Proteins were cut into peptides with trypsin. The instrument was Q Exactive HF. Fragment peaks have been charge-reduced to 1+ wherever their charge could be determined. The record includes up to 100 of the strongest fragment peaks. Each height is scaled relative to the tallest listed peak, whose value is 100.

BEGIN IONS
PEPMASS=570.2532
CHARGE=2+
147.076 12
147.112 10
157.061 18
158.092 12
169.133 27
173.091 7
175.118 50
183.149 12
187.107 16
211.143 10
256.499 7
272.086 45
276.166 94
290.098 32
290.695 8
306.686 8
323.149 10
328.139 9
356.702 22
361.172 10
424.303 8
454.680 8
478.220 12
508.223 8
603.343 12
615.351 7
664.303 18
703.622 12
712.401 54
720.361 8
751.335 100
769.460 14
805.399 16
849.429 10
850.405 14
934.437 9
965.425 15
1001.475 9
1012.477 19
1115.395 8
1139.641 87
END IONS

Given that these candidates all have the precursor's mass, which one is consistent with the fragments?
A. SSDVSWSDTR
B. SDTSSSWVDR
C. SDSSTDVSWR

Answer: A, SSDVSWSDTR.

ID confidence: confident
Fragment matches:
m/z 175.12: y1 +R
m/z 276.17: y2 +T
m/z 478.22: y4 +SD
m/z 664.30: y5 +W
m/z 751.34: y6 +S
m/z 850.41: y7 +V
m/z 965.43: y8 +D
m/z 290.10: b3 +SSD
m/z 158.09: y1-NH3
m/z 157.06: b2-H2O
m/z 272.09: b3-H2O
m/z 147.08: a2
m/z 187.11: internal-VS